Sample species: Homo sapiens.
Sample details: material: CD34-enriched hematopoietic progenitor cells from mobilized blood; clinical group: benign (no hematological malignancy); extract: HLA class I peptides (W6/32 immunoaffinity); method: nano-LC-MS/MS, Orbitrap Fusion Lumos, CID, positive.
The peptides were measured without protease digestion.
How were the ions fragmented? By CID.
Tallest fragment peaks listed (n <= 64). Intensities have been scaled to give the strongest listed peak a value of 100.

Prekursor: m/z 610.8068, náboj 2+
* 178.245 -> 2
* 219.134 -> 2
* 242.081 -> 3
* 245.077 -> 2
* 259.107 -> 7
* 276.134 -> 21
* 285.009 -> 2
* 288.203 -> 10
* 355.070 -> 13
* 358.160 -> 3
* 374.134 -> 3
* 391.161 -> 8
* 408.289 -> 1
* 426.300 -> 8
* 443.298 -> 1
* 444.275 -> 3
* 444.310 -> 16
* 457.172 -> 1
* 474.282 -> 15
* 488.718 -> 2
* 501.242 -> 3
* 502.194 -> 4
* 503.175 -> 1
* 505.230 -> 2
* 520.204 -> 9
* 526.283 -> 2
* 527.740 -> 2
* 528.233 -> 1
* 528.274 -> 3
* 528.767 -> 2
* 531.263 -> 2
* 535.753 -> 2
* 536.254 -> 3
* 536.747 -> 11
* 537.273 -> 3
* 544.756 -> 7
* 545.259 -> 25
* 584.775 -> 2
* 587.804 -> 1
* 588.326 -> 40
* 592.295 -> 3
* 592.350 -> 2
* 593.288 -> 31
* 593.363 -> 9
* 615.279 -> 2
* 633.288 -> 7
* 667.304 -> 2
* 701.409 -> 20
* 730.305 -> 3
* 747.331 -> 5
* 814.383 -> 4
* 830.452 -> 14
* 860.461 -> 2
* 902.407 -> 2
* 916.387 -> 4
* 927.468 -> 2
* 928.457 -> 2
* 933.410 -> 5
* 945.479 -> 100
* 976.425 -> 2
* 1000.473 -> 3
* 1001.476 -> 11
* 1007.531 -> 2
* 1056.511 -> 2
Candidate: FQDEINWRL
Probability correct: 99%
Formula: C56H81N15O16; Calculated mass: 1219.5986 Da; Mass error: +0.4 ppm; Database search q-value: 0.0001; Neutral mass: 1219.599 Da; Order taken from the database: none
Peak assignments: internal DE = 245.08, b2-NH3 = 259.11, b2 = 276.13, y2 = 288.20, internal DEI = 358.16, b3-NH3 = 374.13, b3 = 391.16, y3 = 474.28, b4-H2O = 502.19, b4-NH3 = 503.18, b4 = 520.20, b8-H2O^2+ = 536.25, b8-NH3^2+ = 536.75, y8^2+ = 537.27, b8^2+ = 545.26, y4 = 588.33, b5-H2O = 615.28, b5 = 633.29, y5 = 701.41, b6-NH3 = 730.31, b6 = 747.33, y6 = 830.45, b7-NH3 = 916.39, y7-H2O = 927.47, y7-NH3 = 928.46, b7 = 933.41, y7 = 945.48, y8-NH3 = 1056.51